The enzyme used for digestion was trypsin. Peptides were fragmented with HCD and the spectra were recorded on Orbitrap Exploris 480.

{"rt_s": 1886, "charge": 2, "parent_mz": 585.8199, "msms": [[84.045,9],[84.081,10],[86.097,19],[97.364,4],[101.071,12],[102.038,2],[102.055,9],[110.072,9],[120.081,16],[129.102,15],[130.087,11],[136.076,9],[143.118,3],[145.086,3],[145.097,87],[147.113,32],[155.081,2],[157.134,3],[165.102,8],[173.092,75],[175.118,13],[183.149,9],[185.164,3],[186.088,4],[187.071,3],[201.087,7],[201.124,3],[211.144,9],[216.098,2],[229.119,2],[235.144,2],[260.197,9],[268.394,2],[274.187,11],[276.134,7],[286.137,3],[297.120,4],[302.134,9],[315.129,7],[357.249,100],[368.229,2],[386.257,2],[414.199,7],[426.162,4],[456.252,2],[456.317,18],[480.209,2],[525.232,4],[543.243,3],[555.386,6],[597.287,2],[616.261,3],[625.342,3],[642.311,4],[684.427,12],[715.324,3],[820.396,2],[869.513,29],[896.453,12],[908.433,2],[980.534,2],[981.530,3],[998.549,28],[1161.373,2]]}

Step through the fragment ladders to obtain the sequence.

The precursor has m/z 585.8199 and charge 2+, which gives a neutral mass of 1169.625 Da.

y series, C-terminal residue first, counted from water plus a proton (19.018):
y1 147.113: +128.095 = K
y2 260.197: +113.084 = L/I
y3 357.249: +97.052 = P
y4 456.317: +99.068 = V
y5 555.386: +99.069 = V
y6 684.427: +129.041 = E
y8 869.513: +185.086 = a gap consistent with A + N, or G + Q
y9 998.549: +129.036 = E
The last y ion falls 172.08 short of MH+, which corresponds to a gap consistent with A + T

b fragments, read from the N-terminus, starting with one proton (1.007):
b2 173.092: +172.085 = a gap consistent with A + T
b3 302.134: +129.042 = E
b ion 616.261: +314.127 = a gap consistent with Q + W
b ion 715.324: +99.063 = V

Result: [172.085]E[185.086]EVVPLK, incomplete where a mass is shown. L = Leu or Ile.

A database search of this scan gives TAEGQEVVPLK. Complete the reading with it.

172.085 Da is TA, whose residues add up to 172.085.
185.086 Da is GQ, whose residues add up to 185.080.
Total: 1169.629 Da calculated, 1169.625 Da from the precursor.

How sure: 99%
Peaks accounted for: y1 (147.113) | y2 (260.197) | y3 (357.249) | y4 (456.317) | y5 (555.386) | y6 (684.427) | y8 (869.513) | y9 (998.549) | b2 (173.092) | b3 (302.134) | b6 (616.261) | b7 (715.324) | y1-H2O (129.102) | y1-NH3 (130.087) | y9-H2O (980.534) | y9-NH3 (981.530) | b2-H2O (155.081) | a2 (145.097) | internal-PL-CO (183.149) | internal-GQ (186.088) | internal-EG (187.071) | internal-AE (201.087) | internal-EV-CO (201.124) | internal-PL (211.144) | internal-EV (229.119) | internal-EGQ-H2O (297.120) | internal-EGQ (315.129) | internal-GQEV (414.199) | E-H2O immonium (84.045) | K-NH3 immonium (84.081) | L/I immonium (86.097) | Q immonium (101.071) | E immonium (102.055)